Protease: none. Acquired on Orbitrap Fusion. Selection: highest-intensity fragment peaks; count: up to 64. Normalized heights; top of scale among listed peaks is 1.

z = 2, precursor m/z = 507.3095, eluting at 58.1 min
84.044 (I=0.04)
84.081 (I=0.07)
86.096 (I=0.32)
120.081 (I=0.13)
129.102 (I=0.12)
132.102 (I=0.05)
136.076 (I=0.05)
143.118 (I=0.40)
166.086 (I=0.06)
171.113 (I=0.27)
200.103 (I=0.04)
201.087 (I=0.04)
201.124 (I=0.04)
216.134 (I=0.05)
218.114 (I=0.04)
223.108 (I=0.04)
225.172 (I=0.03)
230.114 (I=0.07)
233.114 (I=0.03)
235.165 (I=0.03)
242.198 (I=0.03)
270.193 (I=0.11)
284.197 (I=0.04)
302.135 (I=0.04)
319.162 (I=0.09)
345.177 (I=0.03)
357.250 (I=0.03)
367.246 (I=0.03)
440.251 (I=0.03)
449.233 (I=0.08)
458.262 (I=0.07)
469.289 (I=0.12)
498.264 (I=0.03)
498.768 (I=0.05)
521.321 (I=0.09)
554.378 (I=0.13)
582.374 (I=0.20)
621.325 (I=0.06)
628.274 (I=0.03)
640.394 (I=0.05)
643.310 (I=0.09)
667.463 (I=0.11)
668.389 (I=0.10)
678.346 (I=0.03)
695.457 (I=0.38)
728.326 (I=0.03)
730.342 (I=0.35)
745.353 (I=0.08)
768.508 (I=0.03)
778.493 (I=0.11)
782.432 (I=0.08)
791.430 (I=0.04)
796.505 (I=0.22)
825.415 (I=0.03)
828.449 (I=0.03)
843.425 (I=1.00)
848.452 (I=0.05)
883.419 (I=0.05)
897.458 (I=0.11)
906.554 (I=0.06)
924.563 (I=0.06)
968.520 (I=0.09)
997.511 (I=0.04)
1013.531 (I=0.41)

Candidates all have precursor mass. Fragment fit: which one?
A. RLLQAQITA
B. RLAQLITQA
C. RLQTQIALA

B
Matching b and y ions: 3 for A, 8 for B and 2 for C.

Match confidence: almost certain, 99%
Labelled peaks: 84.044 imm(Q-NH3); 86.096 imm(L/I); 200.103 y2-H2O; 201.087 y2-NH3; 218.114 y2; 242.198 a2; 270.193 b2; 302.135 y3-NH3; 319.162 y3; 469.289 b4; 554.378 a5; 582.374 b5; 667.463 a6; 695.457 b6; 768.508 a7; 778.493 b7-H2O; 796.505 b7; 906.554 b8-H2O; 924.563 b8
Probably mixed in: RLPPGFNDV/2 at m/z 507.77, with 233.114 y2; 367.246 b3; 521.321 b5; 668.389 b6; 745.353 y7; 782.432 b7; 897.458 b8